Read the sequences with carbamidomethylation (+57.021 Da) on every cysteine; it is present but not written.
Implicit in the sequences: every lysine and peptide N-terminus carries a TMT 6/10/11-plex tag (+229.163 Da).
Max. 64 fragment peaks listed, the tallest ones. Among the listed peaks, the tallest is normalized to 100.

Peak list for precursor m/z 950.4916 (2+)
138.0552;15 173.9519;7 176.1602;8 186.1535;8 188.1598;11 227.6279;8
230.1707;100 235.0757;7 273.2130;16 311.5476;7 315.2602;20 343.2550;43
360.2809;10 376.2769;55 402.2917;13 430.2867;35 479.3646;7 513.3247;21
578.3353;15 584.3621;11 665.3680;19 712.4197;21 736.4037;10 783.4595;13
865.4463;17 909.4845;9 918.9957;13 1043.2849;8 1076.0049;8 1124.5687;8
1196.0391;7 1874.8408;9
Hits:
#1 LSM(+15.99)AQASTEASSDK (99%)
PTMs: oxidation on M3 | Elemental formula: C72[13C]8H136N18[15N]2O30S | Calculated mass: 1898.9661 Da | Precursor error: +1.3 ppm | Intensity explained: 73% | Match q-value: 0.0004 | Protein match: Protein-arginine deiminase type-2 (Padi2, Q08642) | Position in protein: 87-100 | Species: Mus musculus | Order not fixed by the main ion series: M3-Q5, A6-T8, S12-D13
Assignments:
ion	m/z
whole tag	230.1707
int(SM(+15.99))	235.0757
a1	315.2602
b1	343.2550
y1	376.2769
a2	402.2917
b2	430.2867
b3-CH4SO	513.3247
y3	578.3353
b4-CH4SO	584.3621
y4	665.3680
b5-CH4SO	712.4197
y5	736.4037
b6-CH4SO	783.4595
y6	865.4463
y9	1124.5687

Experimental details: The sample was taken from Mus musculus. Sample details: material: spinal cord, Triton X-100 insoluble fraction; extract: 0.5% Triton X-100 insoluble fraction. enzyme=trypsin. Instrument of acquisition: Orbitrap Fusion Lumos.